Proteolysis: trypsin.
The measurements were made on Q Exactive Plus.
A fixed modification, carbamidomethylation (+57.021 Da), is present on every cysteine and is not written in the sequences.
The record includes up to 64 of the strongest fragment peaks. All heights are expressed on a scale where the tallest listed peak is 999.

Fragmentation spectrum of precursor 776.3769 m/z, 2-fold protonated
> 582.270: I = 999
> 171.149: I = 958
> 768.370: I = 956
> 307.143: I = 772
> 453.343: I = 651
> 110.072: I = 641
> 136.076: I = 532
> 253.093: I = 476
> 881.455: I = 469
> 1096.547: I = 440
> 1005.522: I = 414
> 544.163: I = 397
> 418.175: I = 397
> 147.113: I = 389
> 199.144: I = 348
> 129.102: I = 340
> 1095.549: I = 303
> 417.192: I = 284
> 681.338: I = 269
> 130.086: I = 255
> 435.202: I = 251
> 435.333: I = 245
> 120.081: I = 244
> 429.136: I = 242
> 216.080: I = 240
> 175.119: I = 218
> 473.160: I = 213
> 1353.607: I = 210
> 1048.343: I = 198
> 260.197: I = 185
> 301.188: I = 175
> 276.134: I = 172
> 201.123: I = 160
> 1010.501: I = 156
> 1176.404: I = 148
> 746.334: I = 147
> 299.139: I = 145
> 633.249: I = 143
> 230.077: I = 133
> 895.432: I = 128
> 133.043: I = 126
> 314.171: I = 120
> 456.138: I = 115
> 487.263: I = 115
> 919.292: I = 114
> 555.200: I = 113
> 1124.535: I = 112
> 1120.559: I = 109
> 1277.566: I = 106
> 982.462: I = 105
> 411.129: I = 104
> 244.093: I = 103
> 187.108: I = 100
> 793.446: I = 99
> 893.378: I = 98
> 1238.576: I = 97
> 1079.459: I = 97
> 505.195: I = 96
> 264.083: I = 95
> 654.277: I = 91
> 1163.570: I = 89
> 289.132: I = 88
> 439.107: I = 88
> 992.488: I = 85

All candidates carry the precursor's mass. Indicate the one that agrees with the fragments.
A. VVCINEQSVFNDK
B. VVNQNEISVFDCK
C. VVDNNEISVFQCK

Answer: C
b and y ions with a match: 3 for A, 4 for B and 13 for C.

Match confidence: 0.99
What each peak is:
147.113 y1
307.143 y2
435.202 y3
582.270 y4
681.338 y5
768.370 y6
881.455 y7
1010.501 y8
1124.535 y9
1238.576 y10
1353.607 y11
199.144 b2
314.171 b3
129.102 y1-H2O
130.086 y1-NH3
289.132 y2-H2O
417.192 y3-H2O
418.175 y3-NH3
992.488 y8-H2O
654.277 b6-NH3
171.149 a2
187.108 int SV
201.123 int IS
230.077 int DN
244.093 int NE
276.134 int FQ
473.160 int DNNE
120.081 imm F
133.043 imm C(cam)